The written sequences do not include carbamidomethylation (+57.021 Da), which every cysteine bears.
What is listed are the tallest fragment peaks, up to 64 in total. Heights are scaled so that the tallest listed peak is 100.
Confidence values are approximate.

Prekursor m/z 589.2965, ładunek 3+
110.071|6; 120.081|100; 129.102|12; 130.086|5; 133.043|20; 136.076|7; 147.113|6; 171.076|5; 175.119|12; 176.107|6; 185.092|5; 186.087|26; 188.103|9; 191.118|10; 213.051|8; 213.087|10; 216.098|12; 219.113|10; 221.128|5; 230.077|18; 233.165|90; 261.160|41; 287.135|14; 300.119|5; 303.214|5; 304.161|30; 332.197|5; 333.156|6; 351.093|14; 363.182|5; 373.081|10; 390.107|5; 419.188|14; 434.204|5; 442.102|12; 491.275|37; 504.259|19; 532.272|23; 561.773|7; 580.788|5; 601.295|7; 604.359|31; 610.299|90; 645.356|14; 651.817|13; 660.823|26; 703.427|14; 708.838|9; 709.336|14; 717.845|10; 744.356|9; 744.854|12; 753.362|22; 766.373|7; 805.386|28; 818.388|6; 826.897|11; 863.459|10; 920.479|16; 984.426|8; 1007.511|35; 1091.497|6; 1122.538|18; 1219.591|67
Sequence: IFANTPDSGCVLGMRK [99%]
Modifications: only the fixed ones | Monoisotopic mass: 1764.8651 Da | Share of listed intensity explained: 78% | Cleavages seen: 14 of 15 | Protein: ATP-dependent 6-phosphofructokinase, muscle type (PFKM, P08237) | Location: 700-715 | Organism: Homo sapiens | Measured neutral mass: 1764.868 Da
Explained peaks: imm. F at 120.081 | y11 2+ at 610.299 | a2 at 233.165 | y11 at 1219.591 | b2 at 261.160 | y4 at 491.275 | y9 at 1007.511 | y5 at 604.359 | y12 2+ at 660.823 | int. AN at 186.087 | y14 2+ at 753.362 | imm. C(cam) at 133.043 | y9 2+ at 504.259 | y10 at 1122.538 | y8 at 920.479 | y6 at 703.427 | y13-NH3 2+ at 709.336 | int. ANT at 287.135 | y12-H2O 2+ at 651.817 | y14-NH3 2+ at 744.854 | int. NT at 216.098 | y1-H2O at 129.102 | y15 2+ at 826.897 | int. FA-CO at 191.118 | y13 2+ at 717.845 | int. PD at 213.087 | int. FA at 219.113 | y7 at 863.459 | int. NT-CO at 188.103 | y13-H2O 2+ at 708.838 | y14-H2O 2+ at 744.356 | y11-H2O 2+ at 601.295 | y10 2+ at 561.773 | y1 at 147.113 | int. FAN at 333.156 | y15-NH3 2+ at 818.388 | y2 at 303.214 | int. FANT at 434.204 | b3 at 332.197 | int. PDS at 300.119 | int. PD-CO at 185.092 | y1-NH3 at 130.086

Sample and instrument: Organism of origin: Homo sapiens. The sample: material: right atrium biopsy; clinical group: mitral valve regurgitation; fraction: 6. The proteins had been digested by trypsin. Spectra were recorded on Q Exactive using HCD fragmentation.